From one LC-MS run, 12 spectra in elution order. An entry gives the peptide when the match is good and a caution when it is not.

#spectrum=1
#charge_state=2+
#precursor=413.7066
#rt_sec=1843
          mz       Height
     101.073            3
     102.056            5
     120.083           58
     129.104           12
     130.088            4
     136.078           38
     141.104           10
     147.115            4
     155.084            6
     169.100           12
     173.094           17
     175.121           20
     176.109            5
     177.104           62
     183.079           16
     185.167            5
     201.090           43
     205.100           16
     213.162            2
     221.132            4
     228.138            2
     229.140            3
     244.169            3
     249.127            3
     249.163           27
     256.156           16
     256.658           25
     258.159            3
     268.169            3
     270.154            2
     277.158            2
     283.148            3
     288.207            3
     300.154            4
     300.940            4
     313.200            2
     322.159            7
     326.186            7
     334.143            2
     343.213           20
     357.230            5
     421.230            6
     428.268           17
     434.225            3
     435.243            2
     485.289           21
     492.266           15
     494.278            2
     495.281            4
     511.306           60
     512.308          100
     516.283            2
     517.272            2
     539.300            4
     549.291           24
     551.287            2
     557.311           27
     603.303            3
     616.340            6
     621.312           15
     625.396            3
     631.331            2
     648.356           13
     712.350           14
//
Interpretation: GFEAVM(ox)R picked at isotope +1
Confidence: 0.75
Next best: none close
What each peak is: 102.056 -> imm. E, 120.083 -> imm. F, 175.121 -> y1, 177.104 -> a2, 205.100 -> b2, 258.159 -> y2-CH4SO, 322.159 -> y2, 334.143 -> b3, 357.230 -> y3-CH4SO, 421.230 -> y3, 428.268 -> y4-CH4SO, 492.266 -> y4, 557.311 -> y5-CH4SO, 603.303 -> y5-H2O, 621.312 -> y5

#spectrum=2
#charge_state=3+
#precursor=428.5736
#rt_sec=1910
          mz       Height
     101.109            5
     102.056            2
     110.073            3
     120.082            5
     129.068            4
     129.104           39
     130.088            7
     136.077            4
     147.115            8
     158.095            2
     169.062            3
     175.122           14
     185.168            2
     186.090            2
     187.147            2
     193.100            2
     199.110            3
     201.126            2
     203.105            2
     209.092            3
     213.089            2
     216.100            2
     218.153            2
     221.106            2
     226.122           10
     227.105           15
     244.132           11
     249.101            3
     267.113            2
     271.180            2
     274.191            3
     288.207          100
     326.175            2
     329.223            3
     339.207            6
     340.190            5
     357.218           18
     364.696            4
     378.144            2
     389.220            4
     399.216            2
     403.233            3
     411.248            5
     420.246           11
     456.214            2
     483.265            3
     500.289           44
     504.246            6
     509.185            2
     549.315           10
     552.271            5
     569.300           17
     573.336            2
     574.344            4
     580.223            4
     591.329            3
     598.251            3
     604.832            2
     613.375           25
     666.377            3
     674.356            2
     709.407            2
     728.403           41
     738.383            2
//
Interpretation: GQGRLPGIDGNAK picked at isotope +1
Confidence: 0.90
Next best: none close
What each peak is: 101.109 -> imm. K, 129.104 -> y1-H2O, 130.088 -> y1-NH3, 147.115 -> y1, 158.095 -> a2, 169.062 -> b2-NH3, 186.090 -> b2, 201.126 -> y2-NH3, 218.153 -> y2, 389.220 -> y4, 399.216 -> b4, 504.246 -> y5, 549.315 -> y11++, 604.832 -> y12-NH3++, 666.377 -> b7, 674.356 -> y7

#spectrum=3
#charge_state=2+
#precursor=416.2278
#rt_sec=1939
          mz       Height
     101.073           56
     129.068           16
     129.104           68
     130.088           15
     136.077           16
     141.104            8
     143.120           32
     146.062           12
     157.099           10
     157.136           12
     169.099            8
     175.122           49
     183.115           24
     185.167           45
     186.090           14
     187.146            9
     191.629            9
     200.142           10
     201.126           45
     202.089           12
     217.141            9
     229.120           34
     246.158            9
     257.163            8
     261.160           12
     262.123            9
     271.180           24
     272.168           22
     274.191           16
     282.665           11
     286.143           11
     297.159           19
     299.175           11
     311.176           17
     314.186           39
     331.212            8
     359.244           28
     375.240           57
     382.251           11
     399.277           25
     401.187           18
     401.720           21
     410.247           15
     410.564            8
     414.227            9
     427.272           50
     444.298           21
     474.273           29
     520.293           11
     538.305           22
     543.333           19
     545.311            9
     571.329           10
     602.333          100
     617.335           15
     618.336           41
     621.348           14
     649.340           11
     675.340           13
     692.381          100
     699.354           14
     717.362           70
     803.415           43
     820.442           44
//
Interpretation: IDGAGELR picked at isotope +1
Confidence: 0.99
Next best: none close
What each peak is: 175.122 -> y1, 186.090 -> internal GAG, 201.126 -> a2, 229.120 -> b2, 271.180 -> y2-NH3, 286.143 -> b3, 474.273 -> y4, 545.311 -> y5, 602.333 -> y6, 699.354 -> y7-H2O, 717.362 -> y7

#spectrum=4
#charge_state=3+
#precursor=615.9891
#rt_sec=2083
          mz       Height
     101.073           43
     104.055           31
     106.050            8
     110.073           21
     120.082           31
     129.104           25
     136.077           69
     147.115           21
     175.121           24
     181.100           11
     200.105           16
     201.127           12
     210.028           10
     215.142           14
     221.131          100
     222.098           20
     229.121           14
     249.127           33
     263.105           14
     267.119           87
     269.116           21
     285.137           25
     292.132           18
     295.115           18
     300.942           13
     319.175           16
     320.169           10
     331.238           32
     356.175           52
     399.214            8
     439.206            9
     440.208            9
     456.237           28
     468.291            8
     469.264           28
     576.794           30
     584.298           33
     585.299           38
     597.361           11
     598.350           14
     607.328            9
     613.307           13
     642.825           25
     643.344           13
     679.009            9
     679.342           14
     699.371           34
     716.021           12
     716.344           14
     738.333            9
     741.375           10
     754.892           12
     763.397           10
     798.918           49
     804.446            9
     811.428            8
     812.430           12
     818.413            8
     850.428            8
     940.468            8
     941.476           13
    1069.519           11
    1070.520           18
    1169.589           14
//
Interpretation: TFAQLTANEKNEVSHR picked at isotope +1
Confidence: 0.90
Next best: none close
What each peak is: 101.073 -> imm. Q, 110.073 -> imm. H, 120.082 -> imm. F, 175.121 -> y1, 221.131 -> a2, 249.127 -> b2, 399.214 -> y3, 642.825 -> y11++, 699.371 -> y12++, 741.375 -> y6, 754.892 -> y13-NH3++, 763.397 -> y13++, 798.918 -> y14++

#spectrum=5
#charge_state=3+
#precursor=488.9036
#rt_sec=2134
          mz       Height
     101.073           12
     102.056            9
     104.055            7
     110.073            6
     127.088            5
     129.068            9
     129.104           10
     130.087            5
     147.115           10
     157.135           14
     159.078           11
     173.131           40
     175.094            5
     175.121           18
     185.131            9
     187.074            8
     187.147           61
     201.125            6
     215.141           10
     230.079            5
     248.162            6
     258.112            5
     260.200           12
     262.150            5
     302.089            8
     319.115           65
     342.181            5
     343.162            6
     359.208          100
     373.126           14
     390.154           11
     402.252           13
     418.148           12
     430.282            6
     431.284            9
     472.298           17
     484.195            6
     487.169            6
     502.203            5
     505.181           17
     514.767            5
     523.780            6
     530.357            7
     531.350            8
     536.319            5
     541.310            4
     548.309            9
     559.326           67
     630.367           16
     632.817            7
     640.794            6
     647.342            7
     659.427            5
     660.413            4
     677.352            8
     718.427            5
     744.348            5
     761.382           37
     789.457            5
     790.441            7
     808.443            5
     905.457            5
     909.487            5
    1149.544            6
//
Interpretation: IAMDEN(deam)LEGTKDK
Confidence: 0.80
Next best: none close
What each peak is: 102.056 -> imm. E, 104.055 -> imm. M, 129.104 -> y1-H2O, 130.087 -> y1-NH3, 147.115 -> y1, 157.135 -> a2, 185.131 -> b2, 548.309 -> y5, 640.794 -> y11++, 677.352 -> y6, 790.441 -> y7, 905.457 -> y8, 1149.544 -> y10

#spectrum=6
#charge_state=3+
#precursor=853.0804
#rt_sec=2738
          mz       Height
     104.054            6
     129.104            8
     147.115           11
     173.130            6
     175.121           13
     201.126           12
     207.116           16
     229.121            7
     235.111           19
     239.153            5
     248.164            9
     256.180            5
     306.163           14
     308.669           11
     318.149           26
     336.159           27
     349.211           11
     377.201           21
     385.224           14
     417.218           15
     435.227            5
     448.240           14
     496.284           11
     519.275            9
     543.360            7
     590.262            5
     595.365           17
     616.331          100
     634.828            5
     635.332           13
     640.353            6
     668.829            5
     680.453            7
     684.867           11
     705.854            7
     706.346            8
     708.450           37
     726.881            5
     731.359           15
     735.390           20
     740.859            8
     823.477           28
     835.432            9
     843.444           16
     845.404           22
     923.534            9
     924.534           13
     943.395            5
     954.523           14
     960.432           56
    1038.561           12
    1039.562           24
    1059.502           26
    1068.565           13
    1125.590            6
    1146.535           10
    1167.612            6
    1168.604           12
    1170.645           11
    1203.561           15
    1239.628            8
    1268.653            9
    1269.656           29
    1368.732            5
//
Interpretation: VREPLIDMNGNNGSVDNDPAAAMR picked at isotope +1
Confidence: 0.90
Next best: VREPLIDMNGNN(deam)GSVDNDPAAAMR (0.10)
What each peak is, assuming the first: 104.054 -> imm. M, 175.121 -> y1, 201.126 -> internal ID-CO, 229.121 -> internal ID, 239.153 -> b2-NH3, 256.180 -> b2, 306.163 -> y2, 308.669 -> y6++, 377.201 -> y3, 385.224 -> b3, 448.240 -> y4, 519.275 -> y5, 595.365 -> b5, 616.331 -> y6, 668.829 -> b12-NH3++, 680.453 -> a6, 705.854 -> b13++, 708.450 -> b6, 731.359 -> y7, 740.859 -> b14-NH3++, 823.477 -> b7, 845.404 -> y8, 954.523 -> b8, 960.432 -> y9, 1059.502 -> y10, 1068.565 -> b9, 1125.590 -> b10, 1146.535 -> y11, 1203.561 -> y12, 1239.628 -> b11

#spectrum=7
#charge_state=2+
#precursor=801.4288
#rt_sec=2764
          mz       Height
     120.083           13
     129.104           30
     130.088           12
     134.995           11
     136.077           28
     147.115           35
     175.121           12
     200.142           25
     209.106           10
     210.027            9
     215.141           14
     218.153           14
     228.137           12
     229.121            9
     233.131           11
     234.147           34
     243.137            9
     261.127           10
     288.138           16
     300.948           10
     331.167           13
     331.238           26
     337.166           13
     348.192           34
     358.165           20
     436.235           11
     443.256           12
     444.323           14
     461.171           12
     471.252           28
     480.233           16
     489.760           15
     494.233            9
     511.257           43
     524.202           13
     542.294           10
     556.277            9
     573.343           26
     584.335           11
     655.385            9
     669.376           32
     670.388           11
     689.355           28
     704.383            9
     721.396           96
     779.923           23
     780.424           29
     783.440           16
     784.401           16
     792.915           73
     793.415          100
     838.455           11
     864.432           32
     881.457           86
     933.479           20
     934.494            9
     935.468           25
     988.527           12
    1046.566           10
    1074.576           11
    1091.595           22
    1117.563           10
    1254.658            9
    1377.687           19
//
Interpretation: (carb)-RQEVLPDPIYNSK
Confidence: 0.70
Next best: none close
What each peak is: 129.104 -> y1-H2O, 130.088 -> y1-NH3, 136.077 -> imm. Y, 147.115 -> y1, 229.121 -> internal EV, 234.147 -> y2, 331.167 -> y3-NH3, 348.192 -> y3, 489.760 -> b8++, 494.233 -> y4-NH3, 511.257 -> y4, 669.376 -> b5, 721.396 -> y6, 792.915 -> precursor-NH3++, 793.415 -> precursor-NH3++ isotope, 864.432 -> b7-NH3, 881.457 -> b7, 933.479 -> y8, 1046.566 -> y9, 1074.576 -> b9-NH3, 1091.595 -> b9, 1254.658 -> b10

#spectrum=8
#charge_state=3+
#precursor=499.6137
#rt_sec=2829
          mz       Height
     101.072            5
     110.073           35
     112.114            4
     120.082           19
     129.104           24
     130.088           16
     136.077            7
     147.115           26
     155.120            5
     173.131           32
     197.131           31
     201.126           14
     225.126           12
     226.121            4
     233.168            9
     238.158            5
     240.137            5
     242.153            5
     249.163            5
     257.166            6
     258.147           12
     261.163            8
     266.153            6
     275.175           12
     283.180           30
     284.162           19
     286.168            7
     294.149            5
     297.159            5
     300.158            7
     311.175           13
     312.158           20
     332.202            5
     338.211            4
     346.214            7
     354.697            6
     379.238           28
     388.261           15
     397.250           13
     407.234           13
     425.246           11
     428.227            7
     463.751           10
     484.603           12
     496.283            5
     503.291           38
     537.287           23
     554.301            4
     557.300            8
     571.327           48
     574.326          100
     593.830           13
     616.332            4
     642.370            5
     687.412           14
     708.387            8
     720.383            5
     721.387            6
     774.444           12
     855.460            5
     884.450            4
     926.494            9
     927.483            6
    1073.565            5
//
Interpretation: NT(-h2o)IIFAFHPQAQK
Confidence: 0.85
Next best: none close
What each peak is: 101.072 -> imm. Q, 110.073 -> imm. H, 120.082 -> imm. F, 129.104 -> y1-H2O, 130.088 -> y1-NH3, 147.115 -> y1, 257.166 -> y2-H2O, 258.147 -> y2-NH3, 275.175 -> y2, 283.180 -> a3, 286.168 -> y5++, 294.149 -> b3-NH3, 297.159 -> internal PQA, 311.175 -> b3, 332.202 -> internal IFA, 346.214 -> y3, 354.697 -> y6++, 407.234 -> b4-NH3, 428.227 -> y7++, 463.751 -> b8++, 537.287 -> y9++, 554.301 -> b5-NH3, 571.327 -> b5, 593.830 -> y10++, 642.370 -> b6, 708.387 -> y6, 855.460 -> y7, 926.494 -> b8, 1073.565 -> y9

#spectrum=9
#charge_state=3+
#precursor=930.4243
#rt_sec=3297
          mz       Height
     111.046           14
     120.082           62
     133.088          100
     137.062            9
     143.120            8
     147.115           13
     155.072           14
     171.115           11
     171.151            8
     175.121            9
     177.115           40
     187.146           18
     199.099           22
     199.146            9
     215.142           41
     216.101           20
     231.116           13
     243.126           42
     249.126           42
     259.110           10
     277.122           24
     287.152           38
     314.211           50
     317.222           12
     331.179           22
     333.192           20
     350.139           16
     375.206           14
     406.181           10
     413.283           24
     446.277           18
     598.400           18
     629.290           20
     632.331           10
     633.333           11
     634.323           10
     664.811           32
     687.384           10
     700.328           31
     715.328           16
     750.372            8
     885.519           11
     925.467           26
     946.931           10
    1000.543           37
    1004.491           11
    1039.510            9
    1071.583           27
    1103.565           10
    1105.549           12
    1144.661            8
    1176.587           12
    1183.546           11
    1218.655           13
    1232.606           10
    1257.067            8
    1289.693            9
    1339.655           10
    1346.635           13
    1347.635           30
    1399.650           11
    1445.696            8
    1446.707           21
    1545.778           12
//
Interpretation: EFFGSSQ(deam)LSQFM(ox)DQTNPLGEMNHK
Confidence: 0.65
Next best: EFFGSSQLSQFM(ox)DQTNPLGEMNHK picked at isotope +1 (0.05); EFFGSSQLSQFM(ox)DQ(deam)TNPLGEMNHK (0.05); EFFGSSQLSQ(deam)FM(ox)DQTNPLGEMNHK (0.05)
What each peak is, assuming the first: 120.082 -> imm. F, 147.115 -> y1, 249.126 -> a2, 259.110 -> b2-H2O, 277.122 -> b2, 406.181 -> b3-H2O, 715.328 -> y6, 925.467 -> y8, 946.931 -> y16++, 1039.510 -> y9, 1183.546 -> y21++, 1257.067 -> y22++

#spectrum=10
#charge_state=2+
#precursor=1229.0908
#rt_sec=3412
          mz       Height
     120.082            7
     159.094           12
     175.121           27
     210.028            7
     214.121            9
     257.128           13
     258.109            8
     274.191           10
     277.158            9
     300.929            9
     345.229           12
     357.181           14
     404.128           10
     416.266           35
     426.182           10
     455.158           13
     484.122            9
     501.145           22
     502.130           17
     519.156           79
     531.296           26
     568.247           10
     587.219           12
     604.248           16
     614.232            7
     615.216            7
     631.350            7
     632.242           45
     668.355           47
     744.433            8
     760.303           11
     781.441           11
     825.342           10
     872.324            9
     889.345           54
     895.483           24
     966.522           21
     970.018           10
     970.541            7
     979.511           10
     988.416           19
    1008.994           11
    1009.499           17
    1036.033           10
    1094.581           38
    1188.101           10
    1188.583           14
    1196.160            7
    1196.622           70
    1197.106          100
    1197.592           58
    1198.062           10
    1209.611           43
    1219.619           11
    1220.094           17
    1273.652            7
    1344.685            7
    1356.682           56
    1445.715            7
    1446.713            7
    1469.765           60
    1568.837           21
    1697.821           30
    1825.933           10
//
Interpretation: (fo)-M(ox)NNDIQEVLFDQANIHDAAVR
Confidence: 0.80
Next best: none close
What each peak is: 120.082 -> imm. F, 175.121 -> y1, 258.109 -> internal QE, 274.191 -> y2, 345.229 -> y3, 357.181 -> internal DIQ, 404.128 -> b3, 416.266 -> y4, 455.158 -> b4-CH4SO, 501.145 -> b4-H2O, 502.130 -> b4-NH3, 519.156 -> b4, 531.296 -> y5, 604.248 -> a5, 614.232 -> b5-H2O, 615.216 -> b5-NH3, 632.242 -> b5, 668.355 -> y6, 760.303 -> b6, 781.441 -> y7, 825.342 -> b7-CH4SO, 872.324 -> b7-NH3, 889.345 -> b7, 895.483 -> y8, 966.522 -> y9, 970.018 -> y17++, 988.416 -> b8, 1094.581 -> y10, 1209.611 -> y11, 1220.094 -> precursor-H2O++, 1356.682 -> y12, 1469.765 -> y13, 1568.837 -> y14, 1825.933 -> y16

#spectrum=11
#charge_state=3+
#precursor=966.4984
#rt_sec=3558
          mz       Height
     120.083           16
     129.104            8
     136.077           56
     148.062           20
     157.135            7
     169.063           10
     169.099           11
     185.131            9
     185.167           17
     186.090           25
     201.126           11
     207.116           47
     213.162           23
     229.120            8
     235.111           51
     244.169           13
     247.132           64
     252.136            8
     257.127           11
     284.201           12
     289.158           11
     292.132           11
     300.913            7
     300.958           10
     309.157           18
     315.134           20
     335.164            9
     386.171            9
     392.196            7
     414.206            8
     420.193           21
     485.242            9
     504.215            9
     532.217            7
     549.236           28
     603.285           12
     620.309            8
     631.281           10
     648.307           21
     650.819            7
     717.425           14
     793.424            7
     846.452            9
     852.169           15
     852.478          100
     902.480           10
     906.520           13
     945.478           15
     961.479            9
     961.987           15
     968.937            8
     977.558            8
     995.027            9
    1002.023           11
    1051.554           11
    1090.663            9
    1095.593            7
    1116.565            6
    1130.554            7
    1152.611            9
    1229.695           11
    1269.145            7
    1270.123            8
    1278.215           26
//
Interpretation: YAGQEVSFEGTDYLALHEKDIVAIVE picked at isotope +1
Confidence: 0.90
Next best: none close
What each peak is: 120.083 -> imm. F, 136.077 -> imm. Y, 148.062 -> y1, 207.116 -> a2, 229.120 -> y2-H2O, 235.111 -> b2, 247.132 -> y2, 257.127 -> internal AGQ, 284.201 -> internal IVA, 292.132 -> b3, 315.134 -> internal GQE, 386.171 -> internal AGQE, 392.196 -> a4, 414.206 -> internal GQEV, 420.193 -> b4, 549.236 -> b5, 620.309 -> a6, 631.281 -> b6-NH3, 648.307 -> b6, 1116.565 -> y20-NH3++

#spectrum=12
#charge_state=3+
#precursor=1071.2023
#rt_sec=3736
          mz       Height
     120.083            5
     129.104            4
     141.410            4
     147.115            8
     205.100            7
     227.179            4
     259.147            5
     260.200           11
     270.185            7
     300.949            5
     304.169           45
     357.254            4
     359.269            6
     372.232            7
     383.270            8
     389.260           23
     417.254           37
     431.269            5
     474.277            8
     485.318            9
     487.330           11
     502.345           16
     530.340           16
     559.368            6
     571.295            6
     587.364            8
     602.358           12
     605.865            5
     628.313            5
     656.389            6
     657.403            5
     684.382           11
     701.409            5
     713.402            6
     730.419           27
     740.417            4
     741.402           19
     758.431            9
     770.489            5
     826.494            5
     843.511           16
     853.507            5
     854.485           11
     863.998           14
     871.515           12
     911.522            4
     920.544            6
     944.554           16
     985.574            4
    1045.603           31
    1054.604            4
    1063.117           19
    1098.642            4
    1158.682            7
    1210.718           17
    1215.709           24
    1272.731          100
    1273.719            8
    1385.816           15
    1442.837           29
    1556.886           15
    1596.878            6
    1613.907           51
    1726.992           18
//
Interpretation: MTEEQHYQLADFDYDLPETLIAQTPLK picked at isotope +2
Confidence: 0.60
Next best: none close
What each peak is: 120.083 -> imm. F, 129.104 -> y1-H2O, 147.115 -> y1, 205.100 -> a2, 260.200 -> y2, 357.254 -> y3, 605.865 -> y11++, 657.403 -> y6, 770.489 -> y7, 1210.718 -> y11

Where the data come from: Sample details: material: bacterial cells; medium: meat simulation medium; time: exponential growth phase. Proteolysis was carried out with trypsin. Tandem mass spectra were obtained on Q Exactive HF-X by means of HCD fragmentation.